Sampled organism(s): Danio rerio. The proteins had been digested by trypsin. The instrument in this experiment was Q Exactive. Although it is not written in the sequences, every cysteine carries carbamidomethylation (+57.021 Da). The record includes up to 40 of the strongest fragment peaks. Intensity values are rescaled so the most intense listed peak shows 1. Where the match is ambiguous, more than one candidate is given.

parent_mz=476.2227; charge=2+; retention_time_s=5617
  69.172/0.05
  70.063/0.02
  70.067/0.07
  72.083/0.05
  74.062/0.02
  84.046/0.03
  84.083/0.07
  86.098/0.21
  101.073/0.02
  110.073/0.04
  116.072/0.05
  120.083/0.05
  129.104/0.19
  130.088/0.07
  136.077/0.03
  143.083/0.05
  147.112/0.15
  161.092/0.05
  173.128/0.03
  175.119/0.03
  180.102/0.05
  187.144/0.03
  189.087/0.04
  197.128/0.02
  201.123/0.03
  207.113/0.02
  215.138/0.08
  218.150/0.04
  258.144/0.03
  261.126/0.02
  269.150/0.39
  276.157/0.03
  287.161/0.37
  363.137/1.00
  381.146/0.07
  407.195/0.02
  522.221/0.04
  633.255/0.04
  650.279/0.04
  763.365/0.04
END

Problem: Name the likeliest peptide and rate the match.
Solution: STIQDMEK
Confidence: 90%
Competing matches: none in contention

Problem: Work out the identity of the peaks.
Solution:
| m/z | ion |
|---|---|
| 86.098 | imm(L/I) |
| 130.088 | y1-NH3+ |
| 147.112 | y1+ |
| 161.092 | a2+ |
| 189.087 | b2+ |
| 258.144 | y2-H2O+ |
| 276.157 | y2+ |
| 407.195 | y3+ |
| 522.221 | y4+ |
| 633.255 | y5-NH3+ |
| 650.279 | y5+ |
| 763.365 | y6+ |

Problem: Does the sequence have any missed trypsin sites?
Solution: No missed cleavages.

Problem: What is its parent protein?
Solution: Microtubule-associated protein RP/EB family member 1 (mapre1b, A0A8M2B926), residues 213 to 220.

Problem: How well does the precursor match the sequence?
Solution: The calculated value is m/z 476.2262, and the resulting error is -7.4 ppm.